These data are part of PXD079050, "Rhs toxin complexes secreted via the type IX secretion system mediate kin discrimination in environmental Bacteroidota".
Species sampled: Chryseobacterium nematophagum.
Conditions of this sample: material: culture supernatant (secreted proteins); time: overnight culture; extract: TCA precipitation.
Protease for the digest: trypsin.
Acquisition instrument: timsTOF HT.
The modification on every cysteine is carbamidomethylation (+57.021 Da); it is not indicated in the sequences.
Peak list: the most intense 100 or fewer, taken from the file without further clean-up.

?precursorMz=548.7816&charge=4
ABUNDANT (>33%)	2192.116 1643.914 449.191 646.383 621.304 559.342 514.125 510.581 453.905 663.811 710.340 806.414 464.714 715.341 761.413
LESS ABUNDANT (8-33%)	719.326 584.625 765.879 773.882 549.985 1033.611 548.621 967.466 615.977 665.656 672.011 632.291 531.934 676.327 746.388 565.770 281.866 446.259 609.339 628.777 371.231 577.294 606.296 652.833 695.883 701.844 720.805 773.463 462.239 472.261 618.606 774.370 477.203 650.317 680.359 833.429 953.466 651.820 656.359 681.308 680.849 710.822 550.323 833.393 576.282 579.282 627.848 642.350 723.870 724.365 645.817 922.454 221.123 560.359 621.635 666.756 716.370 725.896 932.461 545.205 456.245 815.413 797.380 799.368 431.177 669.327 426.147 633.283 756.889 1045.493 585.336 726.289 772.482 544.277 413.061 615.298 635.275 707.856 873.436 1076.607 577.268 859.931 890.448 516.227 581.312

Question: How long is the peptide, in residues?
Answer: Its length is 19 residues.

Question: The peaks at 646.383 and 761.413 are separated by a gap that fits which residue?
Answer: A gap of 115.030 fits aspartate (D), residue mass 115.027.

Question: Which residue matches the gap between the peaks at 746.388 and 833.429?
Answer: With a residue mass of 87.032, serine (S) matches the gap of 87.041.

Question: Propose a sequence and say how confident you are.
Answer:
- RVNQTFSHFGKEDSIDLAK | 99%

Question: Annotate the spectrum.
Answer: 446.26 [y4]; 453.91 [y12^3+]; 462.24 [int FGKE]; 531.93 [y14^3+]; 544.28 [prec-18^4+]; 559.34 [y5]; 579.28 [b10-17^2+]; 581.31 [b5-18]; 621.30 [b16^3+]; 621.64 [b16^3+ 13C]; 646.38 [y6]; 680.36 [y12^2+]; 707.86 [b12-17^2+]; 715.34 [y13-17^2+]; 716.37 [b12^2+]; 723.87 [y13^2+]; 746.39 [b6]; 761.41 [y7]; 773.88 [b13^2+]; 815.41 [b7-18]; 833.43 [b7]; 873.44 [y8-17]; 890.45 [y8]; 922.45 [b16-18^2+]; 953.47 [b8-17]; 2192.12 [prec]

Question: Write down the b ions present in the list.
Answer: b6, b7, b12, b13 and b16.

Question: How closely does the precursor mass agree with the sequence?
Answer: Compared with the calculated m/z (548.7828), the error amounts to -2.2 ppm.

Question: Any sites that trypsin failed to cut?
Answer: 2, on the C-terminal side of R1 and K11.

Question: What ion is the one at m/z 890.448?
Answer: m/z 890.448 = y8; the last 8 residues (EDSIDLAK), charge 1+.